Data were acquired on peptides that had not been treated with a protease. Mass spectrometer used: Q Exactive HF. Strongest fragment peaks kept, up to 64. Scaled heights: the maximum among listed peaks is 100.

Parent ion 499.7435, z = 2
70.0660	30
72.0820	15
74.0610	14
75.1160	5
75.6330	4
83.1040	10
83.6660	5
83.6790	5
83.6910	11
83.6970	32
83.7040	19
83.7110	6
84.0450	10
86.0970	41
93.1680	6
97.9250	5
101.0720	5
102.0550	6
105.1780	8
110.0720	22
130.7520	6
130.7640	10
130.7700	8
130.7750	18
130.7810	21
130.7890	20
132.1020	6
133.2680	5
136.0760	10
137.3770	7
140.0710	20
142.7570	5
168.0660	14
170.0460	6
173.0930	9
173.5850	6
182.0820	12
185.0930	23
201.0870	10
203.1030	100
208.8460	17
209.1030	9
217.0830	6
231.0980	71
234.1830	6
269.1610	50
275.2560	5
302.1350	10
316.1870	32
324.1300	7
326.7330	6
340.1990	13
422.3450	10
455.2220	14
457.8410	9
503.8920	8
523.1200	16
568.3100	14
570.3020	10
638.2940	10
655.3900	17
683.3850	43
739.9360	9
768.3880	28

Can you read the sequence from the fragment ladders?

In neutral form, the 2+ precursor at m/z 499.7435 has a mass of 997.472 Da.

y-ion ladder, read starting at the C-terminus, from H2O plus a proton (19.018):
y1 132.1020: +113.0842 = L/I
y2 269.1610: +137.0590 = H
y3 340.1990: +71.0380 = A
y4 455.2220: +115.0230 = D
y5 568.3100: +113.0880 = L/I
y7 768.3880: +200.0780 = perhaps A + E, or C + P (order unknown)
The gap from the last y ion to the whole peptide (MH+) is 230.09, which corresponds to perhaps E + T, or M + V (order unknown)

b ions read from the N-terminal end; the starting point is a proton (1.007):
b2 231.0980: +230.0907 = perhaps E + T, or M + V (order unknown)
b3 302.1350: +71.0370 = A

b 302.1350 plus y 568.3100 differs from the neutral mass plus two protons by 129.04 = E

So far the sequence reads <230.0907>AELDAHL, with masses in place of the unread parts. L = Leu or Ile.

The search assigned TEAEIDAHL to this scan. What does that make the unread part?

Gap 230.0907 -> TE (230.090)
Its calculated mass is 997.472 Da, and the precursor gives 997.472.

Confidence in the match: 99%
Identified fragments: a2 (203.10), b2 (231.10), y2 (269.16), imm(L/I) (86.10), y7 (768.39), imm(H) (110.07), y5 (568.31), a1 (74.06), y4 (455.22), y3 (340.20), imm(E-H2O) (84.05), b3 (302.14), int. DAH (324.13), imm(E) (102.06), y1 (132.10)